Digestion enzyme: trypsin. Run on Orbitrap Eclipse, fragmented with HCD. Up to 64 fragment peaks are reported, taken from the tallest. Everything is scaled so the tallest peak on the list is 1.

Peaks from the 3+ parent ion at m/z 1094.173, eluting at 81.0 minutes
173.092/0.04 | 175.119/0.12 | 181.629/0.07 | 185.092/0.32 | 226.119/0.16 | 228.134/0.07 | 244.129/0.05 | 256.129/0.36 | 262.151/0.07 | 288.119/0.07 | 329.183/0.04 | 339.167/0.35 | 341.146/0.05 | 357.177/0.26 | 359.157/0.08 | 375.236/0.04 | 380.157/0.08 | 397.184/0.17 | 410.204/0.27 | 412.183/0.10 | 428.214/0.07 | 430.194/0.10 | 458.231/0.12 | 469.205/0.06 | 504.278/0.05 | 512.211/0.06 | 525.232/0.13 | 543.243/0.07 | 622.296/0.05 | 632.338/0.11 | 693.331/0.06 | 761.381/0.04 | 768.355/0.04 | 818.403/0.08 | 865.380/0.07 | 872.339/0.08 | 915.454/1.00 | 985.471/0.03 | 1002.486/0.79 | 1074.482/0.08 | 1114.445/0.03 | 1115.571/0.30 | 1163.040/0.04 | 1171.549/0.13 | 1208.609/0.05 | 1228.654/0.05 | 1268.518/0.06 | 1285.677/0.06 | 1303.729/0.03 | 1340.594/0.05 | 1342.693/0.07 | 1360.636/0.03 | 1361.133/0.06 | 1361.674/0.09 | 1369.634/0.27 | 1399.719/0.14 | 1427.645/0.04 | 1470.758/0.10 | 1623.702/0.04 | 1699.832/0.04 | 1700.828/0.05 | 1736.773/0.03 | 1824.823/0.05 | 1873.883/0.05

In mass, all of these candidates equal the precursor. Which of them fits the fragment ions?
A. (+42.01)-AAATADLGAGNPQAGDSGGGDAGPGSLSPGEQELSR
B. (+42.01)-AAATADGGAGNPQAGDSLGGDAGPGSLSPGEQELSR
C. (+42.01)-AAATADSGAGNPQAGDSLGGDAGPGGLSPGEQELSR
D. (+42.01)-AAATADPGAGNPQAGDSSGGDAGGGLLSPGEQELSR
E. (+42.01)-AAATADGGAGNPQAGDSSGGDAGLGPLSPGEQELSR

D ((+42.01)-AAATADPGAGNPQAGDSSGGDAGGGLLSPGEQELSR). Number of matched b and y ions: 17 for A, 17 for B, 17 for C, 26 for D and 17 for E.

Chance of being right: 0.99
What each peak is: 173.09 int(AT) | 175.12 y1 | 185.09 b2 | 226.12 int(PQ) | 228.13 a3 | 244.13 y4-NH3²⁺ | 256.13 b3 | 262.15 y2 | 288.12 int(TAD) | 329.18 a4 | 339.17 b4-H2O | 341.15 int(ADPG) | 357.18 b4 | 359.16 int(ATAD) | 375.24 y3 | 397.18 int(GNPQ) | 410.20 b5-H2O | 412.18 int(PGEQ) | 428.21 b5 | 458.23 y8²⁺ | 469.21 int(PQAGD) | 504.28 y4 | 525.23 b6-H2O | 543.24 b6 | 632.34 y5 | 761.38 y6 | 768.36 b9 | 818.40 y7 | 915.45 y8 | 1002.49 y9 | 1115.57 y10 | 1163.04 y25-NH3²⁺ | 1171.55 y25²⁺ | 1228.65 y11 | 1285.68 y12 | 1342.69 y13 | 1360.64 y30-H2O²⁺ | 1361.13 y30-NH3²⁺ | 1369.63 y30²⁺ | 1399.72 y14 | 1470.76 y15 | 1699.83 y18 | 1700.83 y18 isotope | 1873.88 y20